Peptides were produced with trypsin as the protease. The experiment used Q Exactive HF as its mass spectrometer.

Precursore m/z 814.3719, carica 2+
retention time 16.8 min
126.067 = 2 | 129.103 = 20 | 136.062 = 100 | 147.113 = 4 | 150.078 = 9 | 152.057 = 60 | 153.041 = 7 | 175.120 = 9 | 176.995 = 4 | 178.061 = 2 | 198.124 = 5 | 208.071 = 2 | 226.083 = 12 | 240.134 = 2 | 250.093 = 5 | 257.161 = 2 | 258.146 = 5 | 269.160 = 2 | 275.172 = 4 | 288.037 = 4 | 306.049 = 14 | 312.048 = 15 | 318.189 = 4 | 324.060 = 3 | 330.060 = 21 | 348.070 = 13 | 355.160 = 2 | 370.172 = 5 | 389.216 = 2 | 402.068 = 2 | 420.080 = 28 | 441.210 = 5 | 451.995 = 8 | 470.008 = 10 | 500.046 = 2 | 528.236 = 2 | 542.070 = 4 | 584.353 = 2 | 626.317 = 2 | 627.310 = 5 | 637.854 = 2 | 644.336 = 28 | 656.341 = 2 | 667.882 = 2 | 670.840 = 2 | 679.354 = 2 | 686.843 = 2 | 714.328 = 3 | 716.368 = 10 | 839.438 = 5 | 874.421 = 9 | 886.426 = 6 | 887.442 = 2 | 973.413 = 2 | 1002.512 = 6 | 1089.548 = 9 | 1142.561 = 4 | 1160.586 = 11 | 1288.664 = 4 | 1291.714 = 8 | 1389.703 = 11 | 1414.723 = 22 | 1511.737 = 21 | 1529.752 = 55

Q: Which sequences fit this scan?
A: DGS[Phospho]KASKTEPSANQK (confident, 99%)

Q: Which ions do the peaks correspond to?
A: y6 at 644.336, y14-H3PO4 at 1414.723, y1-H2O at 129.103, y11 at 1160.586, y10 at 1089.548, y8 at 874.421, y9 at 1002.512, b9-H3PO4 at 886.426, b5-H3PO4 at 441.210, y2-NH3 at 258.146, y6-NH3 at 627.310, b4-H3PO4 at 370.172, y12 at 1288.664, y1 at 147.113, y2 at 275.172, y11-H2O at 1142.561, b7-H3PO4 at 656.341, y2-H2O at 257.161, y13-H3PO4²⁺ at 679.354, b6-H3PO4 at 528.236, y3 at 389.216, y6-H2O at 626.317

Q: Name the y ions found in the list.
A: y1, y2, y3, y6, y8, y9, y10, y11 and y12.